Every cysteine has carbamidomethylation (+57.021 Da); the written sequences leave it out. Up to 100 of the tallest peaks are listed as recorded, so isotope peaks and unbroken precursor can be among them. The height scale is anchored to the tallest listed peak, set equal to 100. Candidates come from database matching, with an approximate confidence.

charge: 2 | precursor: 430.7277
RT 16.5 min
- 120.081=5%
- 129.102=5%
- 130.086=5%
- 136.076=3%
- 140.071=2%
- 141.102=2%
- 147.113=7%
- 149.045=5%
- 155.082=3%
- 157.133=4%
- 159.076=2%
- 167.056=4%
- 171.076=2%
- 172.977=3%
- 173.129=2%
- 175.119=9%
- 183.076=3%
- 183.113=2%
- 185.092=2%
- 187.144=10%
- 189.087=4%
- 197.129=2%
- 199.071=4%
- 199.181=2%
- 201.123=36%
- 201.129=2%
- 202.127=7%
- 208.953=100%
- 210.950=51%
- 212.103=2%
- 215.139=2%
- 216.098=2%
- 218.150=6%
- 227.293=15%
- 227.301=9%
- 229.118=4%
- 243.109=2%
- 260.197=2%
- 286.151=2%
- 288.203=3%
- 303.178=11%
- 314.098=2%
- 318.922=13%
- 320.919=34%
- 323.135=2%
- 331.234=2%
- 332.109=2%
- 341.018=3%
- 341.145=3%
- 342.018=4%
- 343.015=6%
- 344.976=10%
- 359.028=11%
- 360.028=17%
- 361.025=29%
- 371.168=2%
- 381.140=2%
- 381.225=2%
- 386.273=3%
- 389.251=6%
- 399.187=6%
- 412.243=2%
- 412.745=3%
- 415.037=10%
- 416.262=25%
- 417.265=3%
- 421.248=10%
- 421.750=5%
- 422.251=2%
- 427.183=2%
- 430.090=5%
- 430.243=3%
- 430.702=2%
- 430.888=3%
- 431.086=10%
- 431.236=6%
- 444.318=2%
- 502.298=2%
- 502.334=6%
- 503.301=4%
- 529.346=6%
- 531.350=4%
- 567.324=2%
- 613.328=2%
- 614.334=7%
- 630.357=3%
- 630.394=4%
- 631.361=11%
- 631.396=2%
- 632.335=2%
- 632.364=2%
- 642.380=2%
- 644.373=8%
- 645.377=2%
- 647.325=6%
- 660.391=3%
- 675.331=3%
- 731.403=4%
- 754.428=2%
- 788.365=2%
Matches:
1. ESDILQR - 90%
Mods: none
Formula: C35H61N11O14
Precursor error: +1.0 ppm
Intensity explained: 12%
Bond coverage: 6 of 6
Protein: Peripheral plasma membrane protein CASK (CASK, O14936)
Assigned peaks: y1 at 175.119, a2 at 189.087, b2-H2O at 199.071, y2-NH3 at 286.151, y2 at 303.178, b3-H2O at 314.098, b3 at 332.109, y3 at 416.262, y3 isotope at 417.265, b4-H2O at 427.183, y4 at 529.346, y5 at 644.373, y5 isotope at 645.377, y6 at 731.403

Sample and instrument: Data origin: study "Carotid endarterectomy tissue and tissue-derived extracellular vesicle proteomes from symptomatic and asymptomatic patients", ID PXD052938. The sample derives from Homo sapiens. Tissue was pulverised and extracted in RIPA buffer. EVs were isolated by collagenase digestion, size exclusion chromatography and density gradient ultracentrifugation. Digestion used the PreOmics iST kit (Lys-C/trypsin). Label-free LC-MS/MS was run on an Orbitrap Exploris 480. Digest: trypsin. Data were collected with HCD fragmentation on Orbitrap Exploris 480.